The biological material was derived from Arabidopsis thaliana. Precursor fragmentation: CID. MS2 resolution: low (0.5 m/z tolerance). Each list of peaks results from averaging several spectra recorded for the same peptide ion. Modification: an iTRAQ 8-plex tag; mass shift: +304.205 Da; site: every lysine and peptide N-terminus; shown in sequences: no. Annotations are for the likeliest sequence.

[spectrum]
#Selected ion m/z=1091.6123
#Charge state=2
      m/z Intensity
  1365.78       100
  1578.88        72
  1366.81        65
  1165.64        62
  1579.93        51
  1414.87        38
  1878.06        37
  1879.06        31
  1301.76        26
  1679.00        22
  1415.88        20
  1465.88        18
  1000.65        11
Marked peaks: y10 at 1165.64, y12 +SL at 1365.78, y14 +NV at 1578.88, b10 at 1301.76, b11 +L at 1414.87, b7-NH3 at 1000.65, y12 13C at 1366.81, b11 13C at 1415.88, y14 13C at 1579.93
Rank 1: EAVNVSLGNLLSYPFVR [0.90]
Mods: only the fixed ones; Chemical formula: C93[13C]7H160N25[15N]O28; Intensity explained: 81%; Bonds covered: 5 of 16